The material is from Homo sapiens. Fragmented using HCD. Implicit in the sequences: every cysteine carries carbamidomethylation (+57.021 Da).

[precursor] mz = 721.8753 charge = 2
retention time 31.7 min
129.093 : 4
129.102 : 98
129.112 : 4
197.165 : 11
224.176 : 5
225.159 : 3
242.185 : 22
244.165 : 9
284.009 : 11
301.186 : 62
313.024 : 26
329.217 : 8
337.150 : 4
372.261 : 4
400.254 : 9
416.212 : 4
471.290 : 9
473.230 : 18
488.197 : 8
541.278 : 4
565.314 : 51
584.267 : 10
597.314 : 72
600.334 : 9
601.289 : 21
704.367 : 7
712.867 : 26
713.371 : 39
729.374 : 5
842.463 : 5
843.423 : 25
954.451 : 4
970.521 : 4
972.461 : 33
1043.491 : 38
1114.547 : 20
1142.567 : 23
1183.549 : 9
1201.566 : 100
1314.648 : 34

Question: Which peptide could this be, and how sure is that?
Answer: KLSAAEEIQGDGPK - 99%

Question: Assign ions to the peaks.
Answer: y1-H2O (129.102); b2-H2O (224.176); b2-NH3 (225.159); b2 (242.185); y2 (244.165); y3 (301.186); b3 (329.217); a4 (372.261); b4 (400.254); y4 (416.212); b5 (471.290); y5 (473.230); y6-NH3 (584.267); b6 (600.334); y6 (601.289); precursor-H2O++ (712.867); precursor-H2O++ M+1 (713.371); b7 (729.374); b8 (842.463); y8 (843.423); y9-H2O (954.451); b9 (970.521); y9 (972.461); y10 (1043.491); b11 (1142.567); y12-H2O (1183.549); y12 (1201.566); y13 (1314.648)